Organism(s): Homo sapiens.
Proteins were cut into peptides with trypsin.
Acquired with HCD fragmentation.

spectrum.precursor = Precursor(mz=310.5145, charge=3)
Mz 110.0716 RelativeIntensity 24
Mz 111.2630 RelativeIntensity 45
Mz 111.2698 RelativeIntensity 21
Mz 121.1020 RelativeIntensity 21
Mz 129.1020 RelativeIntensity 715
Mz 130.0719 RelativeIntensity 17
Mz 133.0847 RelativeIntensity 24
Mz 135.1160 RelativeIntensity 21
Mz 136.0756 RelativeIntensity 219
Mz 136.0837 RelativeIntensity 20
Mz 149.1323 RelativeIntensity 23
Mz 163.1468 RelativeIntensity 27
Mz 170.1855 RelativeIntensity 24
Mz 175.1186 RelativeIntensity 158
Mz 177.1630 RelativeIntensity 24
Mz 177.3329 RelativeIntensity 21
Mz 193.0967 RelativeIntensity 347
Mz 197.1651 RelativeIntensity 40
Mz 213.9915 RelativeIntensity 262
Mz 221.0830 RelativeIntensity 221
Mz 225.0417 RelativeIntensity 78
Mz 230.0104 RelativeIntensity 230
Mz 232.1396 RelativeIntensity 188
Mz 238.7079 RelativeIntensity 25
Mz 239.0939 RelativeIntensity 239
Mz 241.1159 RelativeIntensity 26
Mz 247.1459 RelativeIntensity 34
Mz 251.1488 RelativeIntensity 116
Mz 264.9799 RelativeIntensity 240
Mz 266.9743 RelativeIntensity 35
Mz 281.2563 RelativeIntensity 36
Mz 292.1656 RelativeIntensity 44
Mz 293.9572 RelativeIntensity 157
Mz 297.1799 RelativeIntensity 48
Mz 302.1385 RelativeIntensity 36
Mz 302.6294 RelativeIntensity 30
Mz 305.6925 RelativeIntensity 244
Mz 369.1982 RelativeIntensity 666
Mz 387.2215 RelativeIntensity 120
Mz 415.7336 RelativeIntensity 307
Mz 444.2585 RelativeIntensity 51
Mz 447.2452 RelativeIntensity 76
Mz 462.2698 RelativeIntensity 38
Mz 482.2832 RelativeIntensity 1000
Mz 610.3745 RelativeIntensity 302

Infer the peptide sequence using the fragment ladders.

The precursor at m/z 310.5145 with charge 3+ has a neutral mass of 928.522 Da.

Reading from the C-terminal end, the y series starts at water plus a proton (19.018):
y1 175.1186: +156.1008 = R
y2 232.1396: +57.0210 = G
y3 369.1982: +137.0586 = H
y4 482.2832: +113.0850 = L/I
y5 610.3745: +128.0913 = K
Mass difference, last y ion to MH+: 319.15 = tentatively R + Y, order unknown

These steps get as far as <gap 319.15>KLHGR, leaving the gaps open. Read L as L or I.

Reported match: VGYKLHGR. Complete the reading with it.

The gap of 319.15 is VGY, calculated 319.153.
Calculated mass 928.524 Da; observed 928.522 Da.

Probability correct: 99%
Peak annotations:
* 110.0716 = Imm-H
* 129.1020 = a2+
* 136.0756 = Imm-Y
* 175.1186 = y1+
* 232.1396 = y2+
* 251.1488 = internal LH
* 292.1656 = a3+
* 297.1799 = y5-NH3++
* 305.6925 = y5++
* 369.1982 = y3+
* 387.2215 = y6++
* 415.7336 = y7++
* 462.2698 = internal GYKL
* 482.2832 = y4+
* 610.3745 = y5+